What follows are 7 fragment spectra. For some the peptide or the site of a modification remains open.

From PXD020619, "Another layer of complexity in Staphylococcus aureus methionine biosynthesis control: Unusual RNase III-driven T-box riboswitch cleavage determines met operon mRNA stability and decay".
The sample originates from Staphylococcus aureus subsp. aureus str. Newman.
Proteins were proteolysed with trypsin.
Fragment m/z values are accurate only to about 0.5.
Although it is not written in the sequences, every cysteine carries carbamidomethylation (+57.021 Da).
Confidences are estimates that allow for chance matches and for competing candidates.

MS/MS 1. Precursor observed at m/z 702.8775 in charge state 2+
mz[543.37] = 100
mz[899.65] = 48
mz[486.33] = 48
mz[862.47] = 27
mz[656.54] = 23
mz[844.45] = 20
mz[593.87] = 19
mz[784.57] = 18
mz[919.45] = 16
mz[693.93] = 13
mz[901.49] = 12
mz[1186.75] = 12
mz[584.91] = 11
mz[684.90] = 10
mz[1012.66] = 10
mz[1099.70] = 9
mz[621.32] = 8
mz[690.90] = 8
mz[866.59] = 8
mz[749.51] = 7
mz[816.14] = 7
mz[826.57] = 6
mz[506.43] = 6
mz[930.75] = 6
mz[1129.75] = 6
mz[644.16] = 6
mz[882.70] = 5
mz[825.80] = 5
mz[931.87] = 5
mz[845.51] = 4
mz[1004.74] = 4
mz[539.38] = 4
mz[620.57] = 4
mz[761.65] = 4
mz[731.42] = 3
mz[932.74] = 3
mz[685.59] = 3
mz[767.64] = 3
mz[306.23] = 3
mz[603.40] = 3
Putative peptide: FASSLDQIGPLTR
Assignment confidence: 99%
Modifications: none
Mass error: -0.3 ppm
Intensity explained: 84%
Source protein: Glutamyl-tRNA(Gln) amidotransferase subunit A (gatA, A6QIC8)
Specificity: one end was not made by the enzyme
Peak annotations:
b_3: 306.23
y_4: 486.33
b_5: 506.43
y_5: 543.37
y_11-18^2: 584.91
y_11^2: 593.87
b_6-18: 603.40
y_12-18^2: 620.57
b_6: 621.32
y_6: 656.54
parent-18^2: 693.93
b_7-18: 731.42
b_7: 749.51
y_7-17: 767.64
y_7: 784.57
b_8-18: 844.45
b_8: 862.47
y_8-17: 882.70
y_8: 899.65
b_9-18: 901.49
b_9: 919.45
y_9: 1012.66
y_10: 1099.70
b_11: 1129.75
y_11: 1186.75

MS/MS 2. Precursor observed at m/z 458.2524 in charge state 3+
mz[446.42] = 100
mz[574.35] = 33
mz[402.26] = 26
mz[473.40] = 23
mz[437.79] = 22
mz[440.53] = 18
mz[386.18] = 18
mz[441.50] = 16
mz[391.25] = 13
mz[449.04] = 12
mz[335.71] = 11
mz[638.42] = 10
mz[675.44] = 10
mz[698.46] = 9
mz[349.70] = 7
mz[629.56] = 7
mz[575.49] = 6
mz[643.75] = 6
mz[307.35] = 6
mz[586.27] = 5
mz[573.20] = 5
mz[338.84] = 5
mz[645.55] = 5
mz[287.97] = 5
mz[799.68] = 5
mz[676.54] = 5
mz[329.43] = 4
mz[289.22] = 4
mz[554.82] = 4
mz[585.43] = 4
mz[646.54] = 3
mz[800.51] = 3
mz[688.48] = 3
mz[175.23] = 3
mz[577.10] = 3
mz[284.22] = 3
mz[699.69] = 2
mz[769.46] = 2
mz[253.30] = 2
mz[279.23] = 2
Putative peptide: PTKEEITTAINR
Assignment confidence: 99%
Modifications: none
Mass error: -0.3 ppm
Intensity explained: 36%
Source protein: 5-methyltetrahydropteroyltriglutamate--homocysteine methyltransferase (metE, A6QE38)
Specificity: one end was not made by the enzyme
Peak annotations:
y_1: 175.23
y_2: 289.22
b_6^2: 349.70
b_7-18^2: 391.25
y_3: 402.26
y_4: 473.40
y_5: 574.35
y_5 iso1: 575.49
b_5: 585.43
y_11^2: 638.42
y_6: 675.44
y_6 iso1: 676.54
b_6: 698.46

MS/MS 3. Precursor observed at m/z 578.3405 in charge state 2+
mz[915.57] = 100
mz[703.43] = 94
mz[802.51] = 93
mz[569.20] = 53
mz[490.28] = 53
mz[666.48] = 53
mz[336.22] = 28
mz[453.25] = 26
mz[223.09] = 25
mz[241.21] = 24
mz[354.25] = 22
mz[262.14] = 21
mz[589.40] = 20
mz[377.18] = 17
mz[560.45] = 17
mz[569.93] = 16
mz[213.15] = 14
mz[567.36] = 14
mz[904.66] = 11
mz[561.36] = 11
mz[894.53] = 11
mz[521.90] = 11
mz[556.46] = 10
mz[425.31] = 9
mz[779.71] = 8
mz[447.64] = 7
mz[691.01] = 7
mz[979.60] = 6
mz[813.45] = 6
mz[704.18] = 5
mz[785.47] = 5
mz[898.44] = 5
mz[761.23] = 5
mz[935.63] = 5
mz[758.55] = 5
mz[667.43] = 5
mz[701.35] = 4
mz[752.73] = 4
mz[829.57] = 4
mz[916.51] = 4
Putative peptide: [Delta:H(2)C(2)]-LTIVNVIDSR
Assignment confidence: 75%
Runners-up: something else, 25%
Peak annotations:
a_2: 213.15
b_2-18: 223.09
b_2: 241.21
y_2: 262.14
b_3-18: 336.22
b_3: 354.25
y_3: 377.18
a_4: 425.31
b_4: 453.25
y_4: 490.28
b_5: 567.36
parent-18^2: 569.20
y_5: 589.40
b_6: 666.48
b_6 iso1: 667.43
y_6: 703.43
y_7-17: 785.47
y_7: 802.51
b_8: 894.53
y_8-17: 898.44
y_8: 915.57
y_8 iso1: 916.51

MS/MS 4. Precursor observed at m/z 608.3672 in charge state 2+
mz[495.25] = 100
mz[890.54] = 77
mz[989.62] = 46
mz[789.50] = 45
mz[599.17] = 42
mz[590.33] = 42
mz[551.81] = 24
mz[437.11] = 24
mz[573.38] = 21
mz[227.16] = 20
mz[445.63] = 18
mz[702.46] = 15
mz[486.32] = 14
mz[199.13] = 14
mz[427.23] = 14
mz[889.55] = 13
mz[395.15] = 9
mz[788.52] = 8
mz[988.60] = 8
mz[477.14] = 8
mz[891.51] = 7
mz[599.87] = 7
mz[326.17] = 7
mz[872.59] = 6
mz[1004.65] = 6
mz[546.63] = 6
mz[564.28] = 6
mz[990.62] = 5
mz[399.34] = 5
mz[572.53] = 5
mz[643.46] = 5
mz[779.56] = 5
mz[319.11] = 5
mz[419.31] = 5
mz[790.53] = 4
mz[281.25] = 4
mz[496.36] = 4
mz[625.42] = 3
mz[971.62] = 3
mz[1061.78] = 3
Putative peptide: LLVTSEK[Label:13C(6)15N(2)]PGAGK[Label:13C(6)15N(2)]
Assignment confidence: 99%
Modifications: a heavy SILAC label on K7 and a heavy SILAC label on K12
Mass error: -0.6 ppm
Intensity explained: 83%
Source protein: non-specific protein-tyrosine kinase (capB, A0A0H3K5M2)
Peak annotations:
a_2: 199.13
b_2: 227.16
b_3: 326.17
y_8^2: 395.15
a_4: 399.34
y_5-18: 419.31
b_4: 427.23
y_5 or y_9-18^2: 437.11
y_9^2: 445.63
a_5: 486.32
y_10^2: 495.25
y_11^2: 551.81
y_6: 573.38
parent-18^2: 599.17
b_6-18: 625.42
b_6: 643.46
y_7: 702.46
b_7: 779.56
y_8: 789.50
y_8 iso1: 790.53
y_9-18: 872.59
y_9: 890.54
y_9 iso1: 891.51
y_10-18: 971.62
y_10: 989.62
y_10 iso1: 990.62
b_10: 1004.65
b_11: 1061.78

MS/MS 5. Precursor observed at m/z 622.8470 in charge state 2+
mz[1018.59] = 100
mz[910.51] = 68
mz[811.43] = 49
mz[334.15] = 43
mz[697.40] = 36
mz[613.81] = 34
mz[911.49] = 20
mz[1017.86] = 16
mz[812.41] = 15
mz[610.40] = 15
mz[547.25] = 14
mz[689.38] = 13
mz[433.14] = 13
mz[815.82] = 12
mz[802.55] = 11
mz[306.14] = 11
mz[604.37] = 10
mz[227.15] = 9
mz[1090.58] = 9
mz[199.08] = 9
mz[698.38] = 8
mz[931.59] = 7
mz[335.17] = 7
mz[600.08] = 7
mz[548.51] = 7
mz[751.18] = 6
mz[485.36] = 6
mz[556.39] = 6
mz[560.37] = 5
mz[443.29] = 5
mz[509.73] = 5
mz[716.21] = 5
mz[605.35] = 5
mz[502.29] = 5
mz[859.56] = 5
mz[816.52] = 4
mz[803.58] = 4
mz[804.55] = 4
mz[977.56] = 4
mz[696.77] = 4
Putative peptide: LISELEEYIK[Label:13C(6)15N(2)]
Assignment confidence: 99%
Modifications: a heavy SILAC label on K10
Mass error: +0.3 ppm
Intensity explained: 36%
Source protein: HTH-type transcriptional regulator SarR (sarR, Q7A2M3)
Peak annotations:
a_2: 199.08
b_2: 227.15
b_4: 443.29
y_8^2: 509.73
b_5: 556.39
y_4: 560.37
parent-18^2: 613.81
y_5: 689.38
y_6: 802.55
y_6 iso1: 803.58
y_7: 931.59
b_8: 977.56
y_8: 1018.59
b_9: 1090.58

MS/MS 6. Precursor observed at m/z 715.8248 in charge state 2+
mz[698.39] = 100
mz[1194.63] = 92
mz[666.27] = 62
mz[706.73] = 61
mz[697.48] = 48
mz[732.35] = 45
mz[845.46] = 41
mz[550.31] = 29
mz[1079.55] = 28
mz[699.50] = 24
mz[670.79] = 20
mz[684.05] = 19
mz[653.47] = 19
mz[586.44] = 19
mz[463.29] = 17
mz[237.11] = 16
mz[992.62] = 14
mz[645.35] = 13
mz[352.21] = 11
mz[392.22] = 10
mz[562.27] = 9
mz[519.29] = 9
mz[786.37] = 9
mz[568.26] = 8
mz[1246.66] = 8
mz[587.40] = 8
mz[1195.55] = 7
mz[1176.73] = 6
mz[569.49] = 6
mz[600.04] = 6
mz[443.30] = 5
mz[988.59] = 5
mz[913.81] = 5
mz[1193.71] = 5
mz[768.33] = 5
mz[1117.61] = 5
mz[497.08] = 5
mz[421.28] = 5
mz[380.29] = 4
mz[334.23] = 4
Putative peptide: VHDSFISSDEER[Label:13C(6)15N(4)]
Assignment confidence: 99%
Modifications: a heavy SILAC label on R12
Mass error: +0.1 ppm
Intensity explained: 59%
Source protein: NAD kinase (nadK, A6QFL7)
Peak annotations:
b_2: 237.11
b_3-18: 334.23
b_3: 352.21
b_4-18: 421.28
y_3: 443.30
y_8^2: 497.08
b_5-18: 568.26
b_5: 586.44
b_5 iso1: 587.40
y_5: 645.35
y_11^2: 666.27
parent-18^2: 706.73
y_6: 732.35
b_7-18: 768.33
b_7: 786.37
y_7: 845.46
b_9: 988.59
y_8: 992.62
y_9: 1079.55
b_10: 1117.61
y_10-18: 1176.73
y_10: 1194.63
y_10 iso1: 1195.55
b_11: 1246.66

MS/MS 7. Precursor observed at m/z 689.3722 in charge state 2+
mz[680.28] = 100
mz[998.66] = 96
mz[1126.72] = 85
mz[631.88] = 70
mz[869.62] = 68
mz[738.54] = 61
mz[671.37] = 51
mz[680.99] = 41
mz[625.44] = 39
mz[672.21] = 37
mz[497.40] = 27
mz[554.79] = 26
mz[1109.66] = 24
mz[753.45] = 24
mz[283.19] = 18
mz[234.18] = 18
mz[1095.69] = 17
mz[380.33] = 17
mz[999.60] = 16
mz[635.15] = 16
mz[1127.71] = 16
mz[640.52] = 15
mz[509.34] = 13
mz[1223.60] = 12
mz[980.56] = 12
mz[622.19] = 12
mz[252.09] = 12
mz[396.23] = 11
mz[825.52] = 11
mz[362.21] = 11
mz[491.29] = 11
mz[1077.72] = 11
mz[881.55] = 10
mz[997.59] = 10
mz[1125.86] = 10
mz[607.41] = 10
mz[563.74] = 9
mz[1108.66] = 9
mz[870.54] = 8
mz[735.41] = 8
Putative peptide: DK[Label:13C(6)15N(2)]QEMLQTIGAK[Label:13C(6)15N(2)]
Assignment confidence: 99%
Modifications: a heavy SILAC label on K2 and a heavy SILAC label on K12
Mass error: -0.4 ppm
Intensity explained: 78%
Source protein: Probable glycine dehydrogenase (decarboxylating) subunit 1 (gcvPA, P64217)
Peak annotations:
b_2-18: 234.18
b_2: 252.09
y_3: 283.19
b_3-18: 362.21
b_3: 380.33
y_4: 396.23
b_4-18: 491.29
y_5: 497.40
b_4: 509.34
y_6-18: 607.41
y_6: 625.44
y_11^2: 631.88
parent-18^2: 680.28
b_6-18: 735.41
y_7: 738.54
b_6: 753.45
y_8: 869.62
y_8 iso1: 870.54
b_7: 881.55
y_9-18: 980.56
y_9: 998.66
y_9 iso1: 999.60
b_9-18: 1077.72
b_9: 1095.69
y_10-18: 1108.66
y_10-17: 1109.66
y_10: 1126.72
y_10 iso1: 1127.71
b_11: 1223.60